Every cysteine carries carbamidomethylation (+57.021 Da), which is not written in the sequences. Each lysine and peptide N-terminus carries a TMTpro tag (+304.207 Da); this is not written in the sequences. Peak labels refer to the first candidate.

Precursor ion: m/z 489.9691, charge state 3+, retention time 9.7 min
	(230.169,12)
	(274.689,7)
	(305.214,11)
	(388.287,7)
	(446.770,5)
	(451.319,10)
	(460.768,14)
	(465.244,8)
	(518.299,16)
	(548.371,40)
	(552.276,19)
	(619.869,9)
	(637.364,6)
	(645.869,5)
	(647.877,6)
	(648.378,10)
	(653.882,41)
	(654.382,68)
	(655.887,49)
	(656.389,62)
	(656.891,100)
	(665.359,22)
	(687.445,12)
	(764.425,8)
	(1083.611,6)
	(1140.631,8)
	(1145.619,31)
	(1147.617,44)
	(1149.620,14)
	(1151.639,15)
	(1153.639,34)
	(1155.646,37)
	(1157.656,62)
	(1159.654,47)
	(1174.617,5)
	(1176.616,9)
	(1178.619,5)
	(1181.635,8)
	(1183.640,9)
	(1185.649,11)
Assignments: 274.689 [y2(2+)] | 305.214 [intact tag] | 451.319 [y1] | 460.768 [b5(2+)] | 465.244 [b1] | 548.371 [y2] | 552.276 [b2] | 637.364 [a3] | 665.359 [b3] | 687.445 [y3-NH3] | 764.425 [b4]
Proposed peptide: CSLVRPK (confident)
Mass error: -2.3 ppm
Matched intensity: 18%
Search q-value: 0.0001
Taxon: Homo sapiens
Precursor neutral mass: 1466.885 Da

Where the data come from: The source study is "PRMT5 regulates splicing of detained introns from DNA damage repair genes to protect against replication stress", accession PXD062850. The analysed material came from Homo sapiens. Sample details: material: Merkel cell carcinoma cells. Cleavage enzyme: trypsin. Fragmentation by HCD; spectra measured on Orbitrap Eclipse.